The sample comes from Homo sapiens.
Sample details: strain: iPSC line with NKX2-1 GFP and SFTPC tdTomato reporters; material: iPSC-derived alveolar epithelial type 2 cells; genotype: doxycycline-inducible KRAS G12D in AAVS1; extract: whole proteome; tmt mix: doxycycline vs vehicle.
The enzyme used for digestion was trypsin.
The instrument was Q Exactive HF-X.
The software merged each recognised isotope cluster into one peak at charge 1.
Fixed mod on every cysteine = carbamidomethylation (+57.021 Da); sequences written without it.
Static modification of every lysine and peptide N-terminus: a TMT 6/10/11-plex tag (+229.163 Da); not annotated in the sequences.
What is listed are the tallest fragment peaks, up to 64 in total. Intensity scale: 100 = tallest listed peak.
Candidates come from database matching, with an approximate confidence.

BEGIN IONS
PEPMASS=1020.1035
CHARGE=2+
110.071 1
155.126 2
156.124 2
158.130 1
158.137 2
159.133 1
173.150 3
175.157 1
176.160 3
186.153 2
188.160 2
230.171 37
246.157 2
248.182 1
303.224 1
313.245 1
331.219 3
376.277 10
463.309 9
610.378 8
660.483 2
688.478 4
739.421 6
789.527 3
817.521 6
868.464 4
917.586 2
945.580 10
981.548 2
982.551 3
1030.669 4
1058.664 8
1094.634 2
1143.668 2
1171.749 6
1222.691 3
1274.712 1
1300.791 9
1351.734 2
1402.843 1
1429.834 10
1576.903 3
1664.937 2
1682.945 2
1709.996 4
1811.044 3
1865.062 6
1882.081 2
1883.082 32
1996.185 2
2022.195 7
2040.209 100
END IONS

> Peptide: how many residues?
Length: 11 residues.

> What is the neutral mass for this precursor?
Applying (m/z − 1.00728) × 2 yields 2038.192 Da.

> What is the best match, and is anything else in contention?
TKEQILEEFSK
Confidence: 0.99

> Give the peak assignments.
230.17 -> tag ion; 303.22 -> a1; 331.22 -> b1; 376.28 -> y1; 463.31 -> y2; 610.38 -> y3; 660.48 -> a2; 688.48 -> b2; 739.42 -> y4; 789.53 -> a3; 817.52 -> b3; 868.46 -> y5; 917.59 -> a4; 945.58 -> b4; 981.55 -> y6; 1030.67 -> a5; 1058.66 -> b5; 1094.63 -> y7; 1171.75 -> b6; 1222.69 -> y8; 1300.79 -> b7; 1351.73 -> y9; 1429.83 -> b8; 1576.90 -> b9

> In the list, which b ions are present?
b1, b2, b3, b4, b5, b6, b7, b8 and b9.

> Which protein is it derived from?
Heterogeneous nuclear ribonucleoprotein Q (SYNCRIP, O60506), residues 255 to 265.

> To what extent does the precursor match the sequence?
Theoretical m/z = 1020.1032, thus error = +0.3 ppm.

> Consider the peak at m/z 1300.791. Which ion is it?
m/z 1300.791 is assigned as b7, that is, the first 7 residues (TKEQILE), charge 1+.